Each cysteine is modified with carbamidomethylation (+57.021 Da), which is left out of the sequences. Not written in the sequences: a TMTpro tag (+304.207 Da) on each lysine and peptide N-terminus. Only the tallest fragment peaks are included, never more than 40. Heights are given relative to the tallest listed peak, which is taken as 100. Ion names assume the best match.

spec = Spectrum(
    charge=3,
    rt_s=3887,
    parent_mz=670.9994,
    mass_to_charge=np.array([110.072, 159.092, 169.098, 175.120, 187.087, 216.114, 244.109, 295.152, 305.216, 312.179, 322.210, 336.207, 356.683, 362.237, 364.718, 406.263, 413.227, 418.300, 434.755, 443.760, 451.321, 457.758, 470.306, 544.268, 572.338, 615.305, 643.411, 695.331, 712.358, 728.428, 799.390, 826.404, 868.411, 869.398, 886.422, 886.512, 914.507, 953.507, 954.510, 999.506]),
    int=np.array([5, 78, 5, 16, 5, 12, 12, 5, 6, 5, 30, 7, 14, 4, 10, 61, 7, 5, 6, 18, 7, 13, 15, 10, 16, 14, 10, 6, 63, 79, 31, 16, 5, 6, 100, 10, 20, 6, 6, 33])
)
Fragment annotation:
175.120 y1
312.179 y2
413.227 y3
544.268 y4
615.305 y5
712.358 y6
356.683 y6++
799.390 y7
886.422 y8
999.506 y9
406.263 b1
826.404 b5
295.152 y2-NH3
695.331 y6-NH3
868.411 y8-H2O
869.398 y8-NH3
572.338 b3-H3PO4
728.428 b5-H3PO4
914.507 b6-H3PO4
169.098 internal-PA
216.114 internal-GW-CO
244.109 internal-GW
110.072 immonium H
159.092 immonium W
305.216 intact tag
Best candidate: TPS[Phospho]VGWLSSPAMTHR
Assignment confidence: probable, 95%
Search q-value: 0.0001
Protein match: Anion exchange protein (Slc4a4, A0A668KM61)
Protein positions: 269-283
Protein's organism: Mus musculus
Precursor neutral mass: 2009.976 Da

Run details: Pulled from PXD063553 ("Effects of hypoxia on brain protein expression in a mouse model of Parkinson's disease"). The sample originates from Mus musculus. Recorded for this sample: strain: C57BL/6J; material: substantia nigra; extract: phosphopeptide enrichment (Fe-NTA); method: TMTpro multiplex, Orbitrap LC-MS/MS; mixed conditions: alpha-synuclein monomer or preformed fibril injection, normoxia (21% oxygen) or hypoxia (11% oxygen). Enzymatic digestion was performed using trypsin. Tandem mass spectra were obtained by HCD.